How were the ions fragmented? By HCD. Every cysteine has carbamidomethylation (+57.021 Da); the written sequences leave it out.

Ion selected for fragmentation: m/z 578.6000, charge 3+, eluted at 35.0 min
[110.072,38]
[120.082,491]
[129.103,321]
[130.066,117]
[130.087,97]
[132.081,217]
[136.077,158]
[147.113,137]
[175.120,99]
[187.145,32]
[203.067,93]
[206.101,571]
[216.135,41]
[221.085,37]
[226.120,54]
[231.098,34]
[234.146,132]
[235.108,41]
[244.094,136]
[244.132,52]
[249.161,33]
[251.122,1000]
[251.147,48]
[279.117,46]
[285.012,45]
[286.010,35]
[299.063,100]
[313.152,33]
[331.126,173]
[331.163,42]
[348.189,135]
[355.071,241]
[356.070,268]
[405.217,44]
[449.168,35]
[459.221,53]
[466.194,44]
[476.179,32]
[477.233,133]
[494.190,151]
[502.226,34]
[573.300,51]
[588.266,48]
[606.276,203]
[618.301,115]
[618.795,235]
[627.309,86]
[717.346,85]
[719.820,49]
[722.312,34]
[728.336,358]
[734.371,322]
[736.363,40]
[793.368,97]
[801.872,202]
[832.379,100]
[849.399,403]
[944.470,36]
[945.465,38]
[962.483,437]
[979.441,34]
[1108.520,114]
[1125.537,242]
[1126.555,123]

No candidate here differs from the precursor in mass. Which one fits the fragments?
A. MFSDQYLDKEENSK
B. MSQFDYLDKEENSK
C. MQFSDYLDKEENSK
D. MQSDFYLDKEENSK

A

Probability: 0.90
Peak identities:
y1: 147.113
y2: 234.146
y3: 348.189
y4: 477.233
y5: 606.276
y6: 734.371
y7: 849.399
y8: 962.483
y9: 1125.537
y10 2+: 627.309
y12 2+: 728.336
y13 2+: 801.872
b2: 279.117
y1-H2O: 129.103
y1-NH3: 130.087
y2-H2O: 216.135
y3-NH3: 331.163
y4-H2O: 459.221
y5-H2O: 588.266
y6-NH3: 717.346
y7-NH3: 832.379
y8-H2O: 944.470
y8-NH3: 945.465
y9-NH3: 1108.520
y10-H2O 2+: 618.301
y10-NH3 2+: 618.795
y12-NH3 2+: 719.820
a2: 251.122
int(SD): 203.067
int(FS): 235.108
int(DQ): 244.094
int(DK): 244.132
int(SDQ): 331.126
int(QYL): 405.217
int(SDQY): 494.190
imm F: 120.082
imm Y: 136.077